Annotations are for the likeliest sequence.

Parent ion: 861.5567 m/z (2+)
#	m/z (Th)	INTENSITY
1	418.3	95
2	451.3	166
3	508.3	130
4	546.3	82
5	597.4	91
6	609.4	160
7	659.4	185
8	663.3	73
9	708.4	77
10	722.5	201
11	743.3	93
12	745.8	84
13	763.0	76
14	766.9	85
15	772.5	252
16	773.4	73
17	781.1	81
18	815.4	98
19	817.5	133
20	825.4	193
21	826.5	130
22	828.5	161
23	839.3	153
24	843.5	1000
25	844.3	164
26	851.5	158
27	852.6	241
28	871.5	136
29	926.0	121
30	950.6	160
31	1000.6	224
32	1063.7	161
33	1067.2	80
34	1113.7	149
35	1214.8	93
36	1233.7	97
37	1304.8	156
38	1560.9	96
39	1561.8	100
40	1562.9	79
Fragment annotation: 451.3 y1 +K[+304.2071], 508.3 y2 +G, 609.4 y3 +T, 722.5 y4 +L, 851.5 y5 +E, 950.6 y6 +V, 1063.7 y7 +L, 1233.7 y9 +GI, 1304.8 y10 +A, 418.3 b1 +[+304.2071]-L, 546.3 b3 +AG, 659.4 b4 +I, 772.5 b5 +L, 871.5 b6 +V, 1000.6 b7 +E, 1113.7 b8 +L, 1214.8 b9 +T, 852.6 parent-H2O(2+), 773.4 b5 M+1
Call: [+304.2071]-LAGILVELTGK[+304.2071]
ID confidence: confident
Chemical formula: C67[13C]14H142N14[15N]4O21 | Explained intensity: 48% | Source protein: Bifunctional ligase/repressor BirA (birA, P06709) | Protein positions: 184-194 | Neutral mass: 1721.099 Da | Residues whose order the peaks leave open: none

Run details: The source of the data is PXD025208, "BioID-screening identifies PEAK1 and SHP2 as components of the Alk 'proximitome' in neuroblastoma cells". Sample organism: Homo sapiens. Sample details: strain: neuroblastoma cell line expressing inducible ALK-BirA*; material: cells; extract: streptavidin pull-down of biotinylated proteins. Digestion enzyme: trypsin. How were the spectra acquired? On Orbitrap Fusion Lumos, using CID. Fragment masses are of low resolution, good to about 0.5 m/z.